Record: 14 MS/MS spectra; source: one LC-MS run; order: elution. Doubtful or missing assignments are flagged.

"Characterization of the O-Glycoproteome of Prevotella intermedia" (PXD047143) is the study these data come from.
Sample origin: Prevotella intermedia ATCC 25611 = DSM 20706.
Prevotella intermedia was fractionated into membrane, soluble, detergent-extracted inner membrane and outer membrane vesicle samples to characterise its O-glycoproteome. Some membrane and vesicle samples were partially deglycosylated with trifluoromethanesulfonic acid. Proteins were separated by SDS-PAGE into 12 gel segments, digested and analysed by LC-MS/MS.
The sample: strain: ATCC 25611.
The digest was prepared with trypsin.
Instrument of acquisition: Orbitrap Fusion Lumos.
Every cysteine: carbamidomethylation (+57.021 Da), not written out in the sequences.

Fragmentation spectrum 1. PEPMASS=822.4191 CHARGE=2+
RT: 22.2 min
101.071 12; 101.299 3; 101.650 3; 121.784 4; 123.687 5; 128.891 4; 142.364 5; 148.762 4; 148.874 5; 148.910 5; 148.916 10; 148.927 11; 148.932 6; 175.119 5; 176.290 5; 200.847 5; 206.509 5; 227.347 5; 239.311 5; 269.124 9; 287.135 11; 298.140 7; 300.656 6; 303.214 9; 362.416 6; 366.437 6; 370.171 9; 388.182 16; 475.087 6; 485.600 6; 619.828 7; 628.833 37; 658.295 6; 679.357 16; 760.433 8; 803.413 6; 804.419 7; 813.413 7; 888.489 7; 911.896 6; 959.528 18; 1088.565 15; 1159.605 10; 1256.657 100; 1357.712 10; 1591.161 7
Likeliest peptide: ASQTPAEAQTNLEKR
Chance of being right: 0.99
Other contenders: nothing close
PTMs: none | Chemical formula: C67H114N22O26 | Matched intensity: 68% | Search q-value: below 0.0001 | Measured neutral mass: 1642.824 Da
Ion assignments: y1 = 175.119; y2 = 303.214; y6 = 760.433; y7 = 888.489; y8 = 959.528; y9 = 1088.565; y10 = 1159.605; y11 = 1256.657; y11++ = 628.833; y12 = 1357.712; y12++ = 679.357; b3 = 287.135; b4 = 388.182; y11-H2O++ = 619.828; b3-H2O = 269.124; b4-H2O = 370.171; parent-H2O++ = 813.413; internal-PAE = 298.140; immonium Q = 101.071

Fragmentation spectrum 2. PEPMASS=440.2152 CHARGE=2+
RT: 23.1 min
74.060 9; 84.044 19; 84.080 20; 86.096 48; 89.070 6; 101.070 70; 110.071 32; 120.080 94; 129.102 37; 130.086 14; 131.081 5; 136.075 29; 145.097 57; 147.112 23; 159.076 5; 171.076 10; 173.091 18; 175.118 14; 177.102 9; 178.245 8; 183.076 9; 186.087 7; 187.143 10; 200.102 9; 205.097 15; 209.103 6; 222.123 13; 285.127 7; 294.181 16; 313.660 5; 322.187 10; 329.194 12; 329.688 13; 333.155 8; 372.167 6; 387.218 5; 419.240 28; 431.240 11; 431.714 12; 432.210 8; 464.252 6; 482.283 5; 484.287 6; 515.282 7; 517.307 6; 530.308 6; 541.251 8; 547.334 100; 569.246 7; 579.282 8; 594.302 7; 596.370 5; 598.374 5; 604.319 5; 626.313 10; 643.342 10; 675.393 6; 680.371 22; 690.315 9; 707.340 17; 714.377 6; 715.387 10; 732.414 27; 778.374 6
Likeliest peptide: TAQDM(+15.99)GIK
Chance of being right: 0.99
Other contenders: nothing close
PTMs: oxidation on M5 | Chemical formula: C35H62N10O14S | Matched intensity: 37% | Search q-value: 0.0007 | Measured neutral mass: 878.416 Da
Ion assignments: y1 = 147.112; y4 = 464.252; y5 = 579.282; y6 = 707.340; y7 = 778.374; b2 = 173.091; y1-H2O = 129.102; y1-NH3 = 130.086; y5-CH4SO = 515.282; y6-CH4SO = 643.342; y6-NH3 = 690.315; y7-CH4SO = 714.377; a1 = 74.060; a2 = 145.097; immonium Q-NH3 = 84.044; immonium K-NH3 = 84.080; immonium L/I = 86.096; immonium Q = 101.070
Another precursor seems to contribute: FGQPFRK (2+, m/z 440.24): b2 = 205.097; b3 = 333.155; y4 = 547.334; y5 = 675.393; y6 = 732.414

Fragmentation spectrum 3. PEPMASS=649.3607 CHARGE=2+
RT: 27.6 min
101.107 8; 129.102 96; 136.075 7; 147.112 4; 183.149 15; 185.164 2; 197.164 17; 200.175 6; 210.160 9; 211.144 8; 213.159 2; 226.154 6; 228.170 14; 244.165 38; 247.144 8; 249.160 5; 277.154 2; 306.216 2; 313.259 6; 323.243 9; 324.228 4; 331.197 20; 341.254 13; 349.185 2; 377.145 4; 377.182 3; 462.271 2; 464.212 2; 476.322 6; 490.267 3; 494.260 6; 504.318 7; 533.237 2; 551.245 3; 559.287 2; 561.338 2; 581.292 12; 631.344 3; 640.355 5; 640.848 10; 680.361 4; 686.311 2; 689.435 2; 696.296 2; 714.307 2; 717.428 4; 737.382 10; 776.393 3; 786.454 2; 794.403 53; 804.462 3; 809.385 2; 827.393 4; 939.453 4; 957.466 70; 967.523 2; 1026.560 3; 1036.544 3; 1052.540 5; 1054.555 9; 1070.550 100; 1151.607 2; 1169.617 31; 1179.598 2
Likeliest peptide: KVLYGGVSYSPK
Chance of being right: 0.99
Other contenders: nothing close
PTMs: none | Chemical formula: C61H96N14O17 | Matched intensity: 89% | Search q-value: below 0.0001 | Measured neutral mass: 1296.707 Da
Ion assignments: y1 = 147.112; y2 = 244.165; y3 = 331.197; y4 = 494.260; y5 = 581.292; y6 = 680.361; y7 = 737.382; y8 = 794.403; y9 = 957.466; y10 = 1070.550; y11 = 1169.617; b2 = 228.170; b3 = 341.254; b4 = 504.318; b5 = 561.338; b7 = 717.428; b8 = 804.462; b9 = 967.523; b10 = 1054.555; b11 = 1151.607; y1-H2O = 129.102; y2-H2O = 226.154; y8-H2O = 776.393; y9-H2O = 939.453; y10-H2O = 1052.540; b2-H2O = 210.160; b2-NH3 = 211.144; b3-H2O = 323.243; b3-NH3 = 324.228; b8-H2O = 786.454; b10-H2O = 1036.544; a1 = 101.107; a2 = 200.175; a3 = 313.259; a4 = 476.322; a7 = 689.435; a10 = 1026.560; parent-H2O++ = 640.355; parent-NH3++ = 640.848; internal-VL-CO = 185.164; internal-VL = 213.159; internal-LY-CO = 249.160; internal-LY = 277.154; internal-YGGV = 377.182; immonium Y = 136.075

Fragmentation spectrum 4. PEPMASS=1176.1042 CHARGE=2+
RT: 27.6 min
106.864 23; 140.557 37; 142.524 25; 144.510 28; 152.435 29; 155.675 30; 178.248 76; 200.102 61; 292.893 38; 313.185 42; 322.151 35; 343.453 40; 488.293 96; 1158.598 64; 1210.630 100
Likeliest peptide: AQLATSNDQLVATHGQLDANKR
Chance of being right: 0.60
Other contenders: nothing close
Measured neutral mass: 2350.194 Da
Ion assignments: y4 = 488.293; y11 = 1210.630; b2 = 200.102; b3 = 313.185

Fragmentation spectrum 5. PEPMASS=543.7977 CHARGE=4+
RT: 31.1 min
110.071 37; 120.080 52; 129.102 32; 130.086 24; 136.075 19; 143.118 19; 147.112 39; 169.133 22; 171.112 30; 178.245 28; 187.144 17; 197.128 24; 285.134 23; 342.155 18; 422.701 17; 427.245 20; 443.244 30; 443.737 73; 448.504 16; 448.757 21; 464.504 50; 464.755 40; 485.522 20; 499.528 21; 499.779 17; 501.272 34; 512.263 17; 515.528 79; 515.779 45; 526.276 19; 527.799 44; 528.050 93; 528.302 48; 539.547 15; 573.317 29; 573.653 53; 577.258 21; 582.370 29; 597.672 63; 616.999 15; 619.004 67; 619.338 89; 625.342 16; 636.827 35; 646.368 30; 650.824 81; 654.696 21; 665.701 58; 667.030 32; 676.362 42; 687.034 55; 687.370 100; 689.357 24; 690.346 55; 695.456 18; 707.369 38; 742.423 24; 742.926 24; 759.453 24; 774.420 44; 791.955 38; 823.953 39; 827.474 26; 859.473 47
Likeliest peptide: IGFHAVSDRPGYIIM(+15.99)RPVK
Chance of being right: 0.99
Other contenders: nothing close
PTMs: oxidation on M15 | Chemical formula: C99H158N28O25S | Matched intensity: 68% | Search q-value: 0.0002 | Measured neutral mass: 2171.162 Da
Ion assignments: y1 = 147.112; y5 = 646.368; y6 = 759.453; y13++ = 774.420; y14++ = 823.953; y15++ = 859.473; y15+++ = 573.317; y16+++ = 619.004; y16++++ = 464.504; y17++++ = 501.272; y18+++ = 687.034; y18++++ = 515.528; b2 = 171.112; b5 = 526.276; b6 = 625.342; b12++ = 650.824; b13++ = 707.369; y1-H2O = 129.102; y1-NH3 = 130.086; y5-CH4SO = 582.370; y6-CH4SO = 695.456; y6-NH3 = 742.423; y14-CH4SO++ = 791.955; y15-CH4SO++ = 827.474; a2 = 143.118; parent-CH4SO++++ = 527.799; parent-NH3++++ = 539.547; internal-GFH = 342.155; immonium H = 110.071; immonium F = 120.080; immonium Y = 136.075; y16++++ 13C = 464.755; y18++++ 13C = 515.779; parent-CH4SO++++ 13C = 528.050; parent-CH4SO++++ 13C2 = 528.302; y15+++ 13C = 573.653; y16+++ 13C = 619.338; y18+++ 13C = 687.370

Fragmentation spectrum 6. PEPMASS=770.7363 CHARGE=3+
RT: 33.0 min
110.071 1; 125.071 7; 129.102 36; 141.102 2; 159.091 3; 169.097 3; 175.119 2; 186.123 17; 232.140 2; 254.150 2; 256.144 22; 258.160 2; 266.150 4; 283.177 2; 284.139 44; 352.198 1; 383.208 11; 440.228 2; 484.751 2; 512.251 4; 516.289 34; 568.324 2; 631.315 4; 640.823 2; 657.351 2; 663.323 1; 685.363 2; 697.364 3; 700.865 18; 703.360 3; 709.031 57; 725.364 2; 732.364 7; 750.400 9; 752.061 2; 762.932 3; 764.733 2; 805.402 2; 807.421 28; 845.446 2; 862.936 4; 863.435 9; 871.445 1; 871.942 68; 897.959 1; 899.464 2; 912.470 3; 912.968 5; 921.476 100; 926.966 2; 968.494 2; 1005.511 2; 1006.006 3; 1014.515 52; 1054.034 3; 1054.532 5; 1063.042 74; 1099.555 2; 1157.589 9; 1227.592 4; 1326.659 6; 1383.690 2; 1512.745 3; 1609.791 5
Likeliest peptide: GKPWVENVSRPNTITDGLNGR
Chance of being right: 0.99
Other contenders: nothing close
PTMs: none | Chemical formula: C99H160N32O32 | Matched intensity: 87% | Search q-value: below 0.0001 | Measured neutral mass: 2309.187 Da
Ion assignments: y1 = 175.119; y2 = 232.140; y5 = 516.289; y6 = 631.315; y7 = 732.364; y8 = 845.446; y11 = 1157.589; y12++ = 657.351; y13++ = 700.865; y14++ = 750.400; y15++ = 807.421; y16++ = 871.942; y17++ = 921.476; y18++ = 1014.515; y19++ = 1063.042; y19+++ = 709.031; b2 = 186.123; b3 = 283.177; b5 = 568.324; b6 = 697.364; b16++ = 897.959; y13-NH3 = 1383.690; y16-H2O++ = 862.936; y16-NH3++ = 863.435; y17-H2O++ = 912.470; y17-NH3++ = 912.968; y18-H2O++ = 1005.511; y18-NH3++ = 1006.006; y19-H2O++ = 1054.034; y19-NH3++ = 1054.532; b2-NH3 = 169.097; b3-NH3 = 266.150; parent-H2O+++ = 764.733; internal-PW-CO = 256.144; internal-PW = 284.139; internal-PWV = 383.208; internal-PWVE = 512.251; internal-PWVENV = 725.364; immonium W = 159.091

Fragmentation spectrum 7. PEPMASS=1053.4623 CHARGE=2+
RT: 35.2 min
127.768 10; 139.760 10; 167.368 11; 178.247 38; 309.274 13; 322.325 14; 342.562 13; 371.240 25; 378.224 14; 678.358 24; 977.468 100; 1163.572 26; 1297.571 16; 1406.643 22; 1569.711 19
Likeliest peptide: SNTSM(+15.99)YDQSVPSDGSYPVR
Chance of being right: 0.90
Other contenders: nothing close
PTMs: oxidation on M5 | Chemical formula: C87H132N24O35S | Matched intensity: 61% | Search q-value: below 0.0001 | Measured neutral mass: 2104.910 Da
Ion assignments: y3 = 371.240; y6 = 678.358; y9 = 977.468; y11 = 1163.572; y13 = 1406.643; y14 = 1569.711

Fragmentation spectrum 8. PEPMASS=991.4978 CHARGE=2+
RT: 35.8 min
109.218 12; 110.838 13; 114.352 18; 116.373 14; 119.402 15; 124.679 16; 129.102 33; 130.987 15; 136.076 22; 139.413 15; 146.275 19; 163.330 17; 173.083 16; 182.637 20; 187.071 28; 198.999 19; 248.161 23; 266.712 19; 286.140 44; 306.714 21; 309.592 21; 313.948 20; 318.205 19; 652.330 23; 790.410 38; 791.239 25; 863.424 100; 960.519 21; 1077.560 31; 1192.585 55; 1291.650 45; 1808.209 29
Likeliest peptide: GEVYNKVDLTPNFTQEK
Chance of being right: 0.90
Other contenders: nothing close
PTMs: none | Chemical formula: C88H136N22O30 | Matched intensity: 51% | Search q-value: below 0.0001 | Measured neutral mass: 1980.981 Da
Ion assignments: y5 = 652.330; y7 = 863.424; y9 = 1077.560; y10 = 1192.585; y11 = 1291.650; b2 = 187.071; b3 = 286.140; b7 = 790.410; y1-H2O = 129.102; immonium Y = 136.076

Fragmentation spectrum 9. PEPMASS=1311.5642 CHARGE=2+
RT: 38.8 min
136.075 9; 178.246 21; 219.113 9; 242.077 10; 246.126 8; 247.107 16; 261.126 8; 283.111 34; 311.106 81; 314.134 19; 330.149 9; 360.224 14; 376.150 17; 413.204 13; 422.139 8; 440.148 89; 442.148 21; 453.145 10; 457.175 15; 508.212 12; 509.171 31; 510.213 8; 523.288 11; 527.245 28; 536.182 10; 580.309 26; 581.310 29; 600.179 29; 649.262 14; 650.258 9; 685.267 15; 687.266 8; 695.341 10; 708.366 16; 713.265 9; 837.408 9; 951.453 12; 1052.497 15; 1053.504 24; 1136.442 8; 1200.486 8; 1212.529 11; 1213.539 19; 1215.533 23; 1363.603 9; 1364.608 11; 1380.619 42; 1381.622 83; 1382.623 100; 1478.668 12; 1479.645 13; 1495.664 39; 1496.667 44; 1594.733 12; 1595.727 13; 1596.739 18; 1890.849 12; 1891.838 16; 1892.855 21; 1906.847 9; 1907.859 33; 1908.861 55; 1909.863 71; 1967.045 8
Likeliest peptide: M(+15.99)YECLPTDVNPTCTNEQGYSVK
Chance of being right: 0.60
Other contenders: nothing close
Measured neutral mass: 2621.114 Da
Ion assignments: y14 = 1596.739; y17 = 1909.863; b2 = 311.106; b3 = 440.148; b4 = 600.179; b5 = 713.265; y13-H2O = 1479.645; y17-H2O = 1891.838; b2-CH4SO = 247.107; b3-CH4SO = 376.150; b3-H2O = 422.139; b4-CH4SO = 536.182; b5-CH4SO = 649.262; a2 = 283.111; a5 = 685.267; internal-PTD = 314.134; internal-PTDV = 413.204; internal-YEC = 453.145; internal-PTDVN = 527.245; immonium Y = 136.075; y17-H2O 13C = 1892.855

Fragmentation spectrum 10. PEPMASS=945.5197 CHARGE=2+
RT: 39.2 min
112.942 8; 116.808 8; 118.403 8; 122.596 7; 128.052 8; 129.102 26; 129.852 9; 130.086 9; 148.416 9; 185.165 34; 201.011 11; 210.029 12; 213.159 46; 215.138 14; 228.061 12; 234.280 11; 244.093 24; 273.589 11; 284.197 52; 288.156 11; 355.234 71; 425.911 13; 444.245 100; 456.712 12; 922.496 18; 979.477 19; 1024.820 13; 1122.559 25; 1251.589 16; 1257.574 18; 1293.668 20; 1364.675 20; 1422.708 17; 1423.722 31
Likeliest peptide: LVAAIENGTVIDHIPAEK
Chance of being right: 0.90
Other contenders: nothing close
PTMs: none | Chemical formula: C84H140N22O27 | Matched intensity: 58% | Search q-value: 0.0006 | Measured neutral mass: 1889.025 Da
Ion assignments: y4 = 444.245; y8 = 922.496; y12 = 1293.668; y13 = 1422.708; b2 = 213.159; b3 = 284.197; b4 = 355.234; y1-H2O = 129.102; y1-NH3 = 130.086; a2 = 185.165; internal-EN = 244.093

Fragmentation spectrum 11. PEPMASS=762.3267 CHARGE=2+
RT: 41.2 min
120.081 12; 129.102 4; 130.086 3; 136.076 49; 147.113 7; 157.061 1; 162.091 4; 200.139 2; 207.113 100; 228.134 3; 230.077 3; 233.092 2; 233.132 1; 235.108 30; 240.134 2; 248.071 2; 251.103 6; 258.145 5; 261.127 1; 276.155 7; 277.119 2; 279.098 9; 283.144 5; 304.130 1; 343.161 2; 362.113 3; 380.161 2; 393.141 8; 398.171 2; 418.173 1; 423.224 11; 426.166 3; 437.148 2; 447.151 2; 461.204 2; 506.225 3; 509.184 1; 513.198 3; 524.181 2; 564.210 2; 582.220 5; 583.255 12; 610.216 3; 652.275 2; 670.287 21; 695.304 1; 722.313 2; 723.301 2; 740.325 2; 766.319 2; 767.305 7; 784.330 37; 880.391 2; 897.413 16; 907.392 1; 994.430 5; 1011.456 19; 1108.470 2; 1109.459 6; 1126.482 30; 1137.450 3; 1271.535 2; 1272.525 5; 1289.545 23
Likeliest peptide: SFYDNLNSCFEK
Chance of being right: 0.99
Other contenders: nothing close
PTMs: only the fixed ones | Chemical formula: C67H94N16O23S | Matched intensity: 93% | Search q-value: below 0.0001 | Measured neutral mass: 1522.639 Da
Ion assignments: y1 = 147.113; y2 = 276.155; y3 = 423.224; y4 = 583.255; y5 = 670.287; y6 = 784.330; y7 = 897.413; y8 = 1011.456; y9 = 1126.482; y10 = 1289.545; b2 = 235.108; b3 = 398.171; b4 = 513.198; b6 = 740.325; y1-H2O = 129.102; y1-NH3 = 130.086; y2-H2O = 258.145; y5-H2O = 652.275; y6-H2O = 766.319; y6-NH3 = 767.305; y7-NH3 = 880.391; y8-NH3 = 994.430; y9-H2O = 1108.470; y9-NH3 = 1109.459; y10-H2O = 1271.535; y10-NH3 = 1272.525; b3-H2O = 380.161; b5-NH3 = 610.216; b6-H2O = 722.313; b6-NH3 = 723.301; a2 = 207.113; internal-NL-CO = 200.139; internal-NL = 228.134; internal-DN = 230.077; internal-SC = 248.071; internal-YD-CO = 251.103; internal-FE = 277.119; internal-YD = 279.098; internal-DNL = 343.161; internal-NSC = 362.113; internal-YDN = 393.141; internal-FYD = 426.166; internal-CFE = 437.148; internal-YDNL = 506.225; internal-NSCF = 509.184; internal-SCFE = 524.181; immonium F = 120.081; immonium Y = 136.076

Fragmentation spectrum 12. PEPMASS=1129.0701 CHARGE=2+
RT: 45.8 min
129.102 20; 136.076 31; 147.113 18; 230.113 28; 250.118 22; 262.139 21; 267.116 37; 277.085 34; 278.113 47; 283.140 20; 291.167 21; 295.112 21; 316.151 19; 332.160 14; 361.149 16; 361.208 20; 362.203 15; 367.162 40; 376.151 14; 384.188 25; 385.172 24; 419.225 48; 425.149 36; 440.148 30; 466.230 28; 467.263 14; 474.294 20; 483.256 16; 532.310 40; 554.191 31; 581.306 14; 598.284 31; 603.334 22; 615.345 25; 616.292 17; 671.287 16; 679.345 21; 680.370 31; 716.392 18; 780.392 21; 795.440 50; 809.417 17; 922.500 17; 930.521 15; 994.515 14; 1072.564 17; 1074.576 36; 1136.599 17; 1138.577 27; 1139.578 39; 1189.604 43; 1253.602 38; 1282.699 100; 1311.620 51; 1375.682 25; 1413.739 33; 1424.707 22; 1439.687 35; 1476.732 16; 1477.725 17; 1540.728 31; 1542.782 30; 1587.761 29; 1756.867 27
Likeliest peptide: QTATVDVEMPIQQNVEIVDK
Chance of being right: 0.99
Other contenders: nothing close
PTMs: none | Chemical formula: C96H161N25O35S | Matched intensity: 33% | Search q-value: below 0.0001 | Measured neutral mass: 2256.126 Da
Ion assignments: y1 = 147.113; y2 = 262.139; y3 = 361.208; y4 = 474.294; y5 = 603.334; y9 = 1072.564; y11 = 1282.699; y12 = 1413.739; y13 = 1542.782; y15 = 1756.867; b2 = 230.113; b6 = 616.292; y1-H2O = 129.102; b3-H2O = 283.140; b4-H2O = 384.188; b4-NH3 = 385.172; b5-H2O = 483.256; b6-H2O = 598.284; internal-TVD = 316.151; internal-PIQQ = 467.263; internal-PIQQN = 581.306; internal-PIQQNV = 680.370
Another precursor seems to contribute: NYM(+15.99)EYTWDGSTLTM(+15.99)LGAGSK (2+, m/z 1128.99): b2 = 278.113; y3 = 291.167; y4 = 362.203; y5 = 419.225; b3 = 425.149; y6 = 532.310; b4 = 554.191; y7 = 679.345; y8 = 780.392; y12 = 1138.577; y13 = 1253.602; y14 = 1439.687; y15 = 1540.728

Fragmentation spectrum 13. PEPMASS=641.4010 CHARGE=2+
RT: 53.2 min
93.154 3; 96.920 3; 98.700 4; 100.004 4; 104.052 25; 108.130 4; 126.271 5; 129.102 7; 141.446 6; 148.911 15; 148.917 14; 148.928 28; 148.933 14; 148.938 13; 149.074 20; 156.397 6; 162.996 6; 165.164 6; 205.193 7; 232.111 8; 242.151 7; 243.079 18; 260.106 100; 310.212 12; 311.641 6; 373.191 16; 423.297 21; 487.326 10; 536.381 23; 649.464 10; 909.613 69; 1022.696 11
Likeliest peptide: MQIPVILLINK
Chance of being right: 0.90
Other contenders: nothing close
PTMs: none | Chemical formula: C60H108N14O14S | Matched intensity: 67% | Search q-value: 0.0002 | Measured neutral mass: 1280.787 Da
Ion assignments: y4 = 487.326; y8 = 909.613; y9 = 1022.696; b2 = 260.106; b3 = 373.191; y1-H2O = 129.102; b2-NH3 = 243.079; a2 = 232.111; internal-QI = 242.151; internal-IPV = 310.212; internal-IPVI = 423.297; internal-PVILL = 536.381; internal-PVILLI = 649.464; immonium M = 104.052

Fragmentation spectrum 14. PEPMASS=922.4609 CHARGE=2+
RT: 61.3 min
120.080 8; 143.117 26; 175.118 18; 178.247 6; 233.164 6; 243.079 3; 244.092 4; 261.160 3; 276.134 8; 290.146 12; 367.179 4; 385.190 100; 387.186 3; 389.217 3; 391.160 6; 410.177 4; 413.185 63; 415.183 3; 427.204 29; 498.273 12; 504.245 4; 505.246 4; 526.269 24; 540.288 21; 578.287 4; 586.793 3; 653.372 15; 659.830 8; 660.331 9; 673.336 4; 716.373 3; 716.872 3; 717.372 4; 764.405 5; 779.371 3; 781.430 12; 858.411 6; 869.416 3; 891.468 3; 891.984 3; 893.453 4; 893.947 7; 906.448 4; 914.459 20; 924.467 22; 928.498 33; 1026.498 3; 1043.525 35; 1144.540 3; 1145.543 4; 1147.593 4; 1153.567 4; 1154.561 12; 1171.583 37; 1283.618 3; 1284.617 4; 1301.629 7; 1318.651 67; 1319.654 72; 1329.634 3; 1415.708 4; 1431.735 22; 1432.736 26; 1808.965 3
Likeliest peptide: (-17.03)-QMGIIFQDFQLLHDR
Chance of being right: 0.99
Other contenders: nothing close
PTMs: cyclisation to pyroglutamate on the N-terminus | Chemical formula: C84H126N22O23S | Matched intensity: 82% | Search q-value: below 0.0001 | Measured neutral mass: 1842.907 Da
Ion assignments: y1 = 175.118; y2 = 290.146; y3 = 427.204; y4 = 540.288; y5 = 653.372; y6 = 781.430; y7 = 928.498; y8 = 1043.525; y9 = 1171.583; y10 = 1318.651; y10++ = 659.830; y11 = 1431.735; y11++ = 716.373; b2 = 243.079; b4 = 413.185; b5 = 526.269; b6 = 673.336; y3-NH3 = 410.177; y6-NH3 = 764.405; y8-NH3 = 1026.498; y9-H2O = 1153.567; y9-NH3 = 1154.561; y10-NH3 = 1301.629; a4 = 385.190; a5 = 498.273; internal-IF-CO = 233.164; internal-QD = 244.092; internal-IF = 261.160; internal-FQ = 276.134; internal-IFQ = 389.217; internal-FQD = 391.160; internal-IFQD = 504.245; immonium F = 120.080; y10++ 13C = 660.331; y11++ 13C = 716.872; y11++ 13C2 = 717.372; y10 13C = 1319.654; y11 13C = 1432.736